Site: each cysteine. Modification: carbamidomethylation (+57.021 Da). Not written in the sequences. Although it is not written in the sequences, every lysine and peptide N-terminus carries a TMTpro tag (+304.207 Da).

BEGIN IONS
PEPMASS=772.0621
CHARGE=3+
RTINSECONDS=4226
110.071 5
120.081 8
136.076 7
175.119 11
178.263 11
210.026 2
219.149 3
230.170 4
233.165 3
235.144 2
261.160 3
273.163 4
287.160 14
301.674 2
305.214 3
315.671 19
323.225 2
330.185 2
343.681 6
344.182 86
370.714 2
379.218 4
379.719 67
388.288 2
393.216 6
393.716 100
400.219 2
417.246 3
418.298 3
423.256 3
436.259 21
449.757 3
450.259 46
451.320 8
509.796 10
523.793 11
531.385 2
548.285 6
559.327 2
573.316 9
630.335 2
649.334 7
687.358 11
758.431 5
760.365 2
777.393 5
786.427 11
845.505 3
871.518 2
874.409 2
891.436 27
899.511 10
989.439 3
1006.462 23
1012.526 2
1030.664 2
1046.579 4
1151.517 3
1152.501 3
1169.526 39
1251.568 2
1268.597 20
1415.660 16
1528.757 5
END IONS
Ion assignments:
175.119	y1
417.246	y3
548.285	y4
649.334	y5
777.393	y6
891.436	y7
1006.462	y8
1169.526	y9
1268.597	y10
1415.660	y11
1528.757	y12
436.259	b1
573.316	b2
287.160	b2++
630.335	b3
315.671	b3++
687.358	b4
344.182	b4++
786.427	b5
393.716	b5++
899.511	b6
450.259	b6++
1046.579	b7
523.793	b7++
400.219	y3-NH3
760.365	y6-NH3
874.409	y7-NH3
989.439	y8-NH3
1151.517	y9-H2O
1152.501	y9-NH3
1251.568	y10-NH3
758.431	a5
871.518	a6
233.165	internal-LF-CO
261.160	internal-LF
110.071	immonium H
120.081	immonium F
136.076	immonium Y
305.214	whole tag
Best hit: MHGGVLFVYDNQTMLER (firm, 99%)
Modified residues: only the fixed ones
Formula: C96[13C]7H161N25[15N]2O29S2
Theoretical neutral mass: 2313.1570 Da
Intensity explained: 78%
Bond coverage: 15 of 16
From protein: AMP deaminase 3 (Ampd3, O08739)
Residues: 223-239
Taxon: Mus musculus
Neutral mass: 2313.164 Da

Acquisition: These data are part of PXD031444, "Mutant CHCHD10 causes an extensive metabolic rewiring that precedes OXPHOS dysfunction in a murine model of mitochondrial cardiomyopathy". The sample was taken from Mus musculus. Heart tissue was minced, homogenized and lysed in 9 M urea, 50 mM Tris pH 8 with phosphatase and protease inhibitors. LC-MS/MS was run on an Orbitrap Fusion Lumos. The sample: material: heart. For digestion, trypsin was used. Instrument and fragmentation method: Orbitrap Fusion Lumos, HCD.